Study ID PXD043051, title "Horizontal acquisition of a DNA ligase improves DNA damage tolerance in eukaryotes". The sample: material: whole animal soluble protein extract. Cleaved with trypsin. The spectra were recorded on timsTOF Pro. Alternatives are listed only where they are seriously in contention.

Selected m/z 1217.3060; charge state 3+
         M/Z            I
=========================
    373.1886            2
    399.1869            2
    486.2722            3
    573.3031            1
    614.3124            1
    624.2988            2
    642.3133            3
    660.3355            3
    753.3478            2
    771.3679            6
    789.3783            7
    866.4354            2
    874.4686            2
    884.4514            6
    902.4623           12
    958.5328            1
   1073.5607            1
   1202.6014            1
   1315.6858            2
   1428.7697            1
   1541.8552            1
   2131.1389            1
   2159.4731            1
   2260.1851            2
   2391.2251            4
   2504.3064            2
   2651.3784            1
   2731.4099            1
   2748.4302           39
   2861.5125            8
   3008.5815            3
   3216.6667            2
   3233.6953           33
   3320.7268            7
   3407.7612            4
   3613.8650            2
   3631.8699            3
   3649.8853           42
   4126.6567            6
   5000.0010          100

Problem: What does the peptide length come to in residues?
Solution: Its length is 31 residues.

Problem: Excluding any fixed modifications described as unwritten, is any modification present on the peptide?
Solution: Nope.

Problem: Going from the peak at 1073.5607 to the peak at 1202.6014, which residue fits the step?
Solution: Observed difference: 129.0407. Matching residue: glutamate (E). Residue mass: 129.0426.

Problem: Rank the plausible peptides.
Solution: EISSPQFLPFLMEYQNAILIIEDAENIIKDR 0.99

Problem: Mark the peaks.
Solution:
373.1886: internal PQF
399.1869: b4-H2O
486.2722: internal PQFL
614.3124: a6
624.2988: b6-H2O
642.3133: b6
771.3679: b7-H2O
789.3783: b7
874.4686: a8
884.4514: b8-H2O
902.4623: b8
958.5328: y8
1073.5607: y9
1202.6014: y10
1315.6858: y11
1428.7697: y12
1541.8552: y13
2131.1389: y18
2260.1851: y19
2391.2251: y20
2504.3064: y21
2651.3784: y22
2731.4099: y23-NH3
2748.4302: y23
2861.5125: y24
3008.5815: y25
3216.6667: y27-NH3
3233.6953: y27
3320.7268: y28
3407.7612: y29
3649.8853: p

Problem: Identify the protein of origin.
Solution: ATPase AAA-type core domain-containing protein (EDS130_LOCUS3918, A0A813RHT8, Adineta ricciae), residues 271 to 301 (other genes whose proteins hold it: 3).